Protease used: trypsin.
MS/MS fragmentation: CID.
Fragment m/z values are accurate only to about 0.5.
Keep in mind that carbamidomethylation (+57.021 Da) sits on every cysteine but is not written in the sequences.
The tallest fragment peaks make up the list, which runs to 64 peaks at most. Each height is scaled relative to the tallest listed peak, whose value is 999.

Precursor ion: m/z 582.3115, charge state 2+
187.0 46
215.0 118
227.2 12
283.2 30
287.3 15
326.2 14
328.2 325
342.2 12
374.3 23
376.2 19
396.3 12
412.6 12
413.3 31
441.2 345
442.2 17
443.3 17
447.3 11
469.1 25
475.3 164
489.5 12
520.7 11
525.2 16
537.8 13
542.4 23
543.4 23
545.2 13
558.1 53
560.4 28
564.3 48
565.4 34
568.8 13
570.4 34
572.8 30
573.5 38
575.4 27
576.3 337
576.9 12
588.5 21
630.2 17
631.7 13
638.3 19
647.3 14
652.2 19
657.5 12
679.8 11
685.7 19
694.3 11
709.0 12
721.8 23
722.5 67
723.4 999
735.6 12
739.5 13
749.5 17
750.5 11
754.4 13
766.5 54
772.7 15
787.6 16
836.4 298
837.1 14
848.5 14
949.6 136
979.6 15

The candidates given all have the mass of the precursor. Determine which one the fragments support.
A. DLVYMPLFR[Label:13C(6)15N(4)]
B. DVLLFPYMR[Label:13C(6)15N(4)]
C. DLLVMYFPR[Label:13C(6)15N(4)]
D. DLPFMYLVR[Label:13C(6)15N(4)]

Best fit: B

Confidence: secure
Annotated peaks: 187.0 a(2), 215.0 b(2), 328.2 b(3), 413.3 a(4), 441.2 b(4), 442.2 b(4) iso1, 475.3 y(7)^2+, 560.4 a(5), 570.4 b(5)-H2O, 573.5 precursor-H2O^2+, 576.3 y(4), 588.5 b(5), 723.4 y(5), 836.4 y(6), 949.6 y(7)